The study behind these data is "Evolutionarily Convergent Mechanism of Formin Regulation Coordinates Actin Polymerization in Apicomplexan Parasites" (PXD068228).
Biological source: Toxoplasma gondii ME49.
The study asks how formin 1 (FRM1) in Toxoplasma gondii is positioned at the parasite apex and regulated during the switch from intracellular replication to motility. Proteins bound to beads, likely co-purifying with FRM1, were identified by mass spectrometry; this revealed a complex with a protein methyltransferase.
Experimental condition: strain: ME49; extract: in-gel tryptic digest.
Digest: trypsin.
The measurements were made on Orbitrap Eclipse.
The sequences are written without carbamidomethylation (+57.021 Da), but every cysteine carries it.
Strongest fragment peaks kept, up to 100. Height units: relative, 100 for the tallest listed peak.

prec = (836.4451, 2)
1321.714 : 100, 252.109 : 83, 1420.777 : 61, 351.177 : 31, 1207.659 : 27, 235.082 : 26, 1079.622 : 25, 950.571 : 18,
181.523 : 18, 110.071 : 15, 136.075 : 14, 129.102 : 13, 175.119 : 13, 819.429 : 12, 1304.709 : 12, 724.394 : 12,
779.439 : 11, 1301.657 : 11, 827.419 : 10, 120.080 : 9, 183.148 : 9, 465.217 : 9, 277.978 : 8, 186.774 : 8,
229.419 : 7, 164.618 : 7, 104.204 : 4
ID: NHVNQELLTLTFSR, almost certain
PTMs: none
Formula: C73H118N22O23
Theoretical neutral mass: 1670.8740 Da
Mass error: +1.0 ppm
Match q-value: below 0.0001
Residues the ladder does not order: N1-H2, T9-S13
Peaks accounted for:
Imm-H 110.071
Imm-F 120.080
y1 175.119
b2-17 235.082
b2 252.109
b3 351.177
b4 465.217
y6 724.394
y8 950.571
y9 1079.622
y10 1207.659
y11-17 1304.709
y11 1321.714
y12 1420.777